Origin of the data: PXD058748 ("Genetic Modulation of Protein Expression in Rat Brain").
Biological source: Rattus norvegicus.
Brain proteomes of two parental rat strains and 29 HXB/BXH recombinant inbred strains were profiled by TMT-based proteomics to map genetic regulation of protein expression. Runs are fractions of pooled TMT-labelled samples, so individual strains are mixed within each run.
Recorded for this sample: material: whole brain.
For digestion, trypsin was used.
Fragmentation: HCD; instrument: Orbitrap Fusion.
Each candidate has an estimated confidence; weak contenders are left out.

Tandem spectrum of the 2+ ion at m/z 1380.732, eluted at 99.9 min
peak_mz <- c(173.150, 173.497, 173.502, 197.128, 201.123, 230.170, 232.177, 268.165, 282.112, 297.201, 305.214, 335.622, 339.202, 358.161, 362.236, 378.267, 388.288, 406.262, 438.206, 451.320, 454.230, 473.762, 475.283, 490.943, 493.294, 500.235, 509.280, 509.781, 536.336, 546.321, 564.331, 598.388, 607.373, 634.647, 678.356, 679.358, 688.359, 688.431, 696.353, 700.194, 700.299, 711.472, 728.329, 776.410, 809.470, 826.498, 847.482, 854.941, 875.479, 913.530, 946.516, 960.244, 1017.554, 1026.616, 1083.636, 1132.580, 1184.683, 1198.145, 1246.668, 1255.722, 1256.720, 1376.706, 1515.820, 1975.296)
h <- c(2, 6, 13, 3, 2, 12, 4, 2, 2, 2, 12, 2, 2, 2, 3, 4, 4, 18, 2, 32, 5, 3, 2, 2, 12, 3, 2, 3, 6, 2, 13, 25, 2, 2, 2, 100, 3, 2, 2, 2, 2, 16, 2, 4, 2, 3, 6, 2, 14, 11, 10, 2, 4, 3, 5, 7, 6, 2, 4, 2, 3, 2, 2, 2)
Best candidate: (+304.21)-TSADPVAADLEMATGLSDIFK(+304.21)
Confidence: confident
Runners-up: nothing close
Calculated mass: 2759.4548 Da
Backbone bonds with an ion: 18 of 20
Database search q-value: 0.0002
Protein's organism: Rattus norvegicus
Labelled peaks:
197.128 → internal PV
201.123 → internal LS
268.165 → internal PVA
305.214 → tag ion
339.202 → internal PVAA
358.161 → internal DLE
378.267 → a1
406.262 → b1
451.320 → y1
454.230 → internal PVAAD
475.283 → b2-H2O
493.294 → b2
536.336 → a3
546.321 → b3-H2O
564.331 → b3
598.388 → y2
679.358 → b4
711.472 → y3
776.410 → b5
809.470 → y4-NH3
826.498 → y4
847.482 → a6
875.479 → b6
913.530 → y5
946.516 → b7
1017.554 → b8
1026.616 → y6
1083.636 → y7
1132.580 → b9
1184.683 → y8
1255.722 → y9
1256.720 → y9 M+1